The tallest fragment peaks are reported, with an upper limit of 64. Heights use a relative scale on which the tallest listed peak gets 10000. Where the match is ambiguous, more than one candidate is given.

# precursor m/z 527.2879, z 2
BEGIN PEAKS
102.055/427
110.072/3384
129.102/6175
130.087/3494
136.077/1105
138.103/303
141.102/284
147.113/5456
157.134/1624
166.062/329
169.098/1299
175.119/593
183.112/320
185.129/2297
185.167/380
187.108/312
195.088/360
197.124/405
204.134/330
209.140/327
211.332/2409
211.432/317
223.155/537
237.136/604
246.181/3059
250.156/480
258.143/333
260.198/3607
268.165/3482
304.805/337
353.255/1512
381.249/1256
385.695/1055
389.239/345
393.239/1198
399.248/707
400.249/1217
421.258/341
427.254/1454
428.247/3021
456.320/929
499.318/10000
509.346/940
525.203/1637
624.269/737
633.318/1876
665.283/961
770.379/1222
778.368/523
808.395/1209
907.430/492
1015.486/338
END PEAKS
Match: ALVHGTNDVK
Confidence: 99%
Mods: none | Calculated mass: 1052.5615 Da | Bonds covered: 5 of 9 | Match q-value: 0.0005 | Protein: Molybdopterin-synthase adenylyltransferase (moeB, O31702) | Protein positions: 318-327 | Taxon: Bacillus subtilis | Residues whose order the peaks leave open: A1-L2, G5-D8
Assigned peaks: 147.113 (y1) | 246.181 (y2) | 633.318 (y6) | 770.379 (y7) | 385.695 (y7^2+) | 185.129 (b2) | 421.258 (b4) | 808.395 (b8) | 129.102 (y1-18) | 130.087 (y1-17) | 157.134 (a2) | 110.072 (imm(H))

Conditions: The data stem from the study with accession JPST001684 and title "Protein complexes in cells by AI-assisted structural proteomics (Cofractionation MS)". Origin (species): Bacillus subtilis subsp. subtilis str. 168. The sample: strain: 168. The proteins were cleaved with trypsin. For these measurements the instrument was Q Exactive.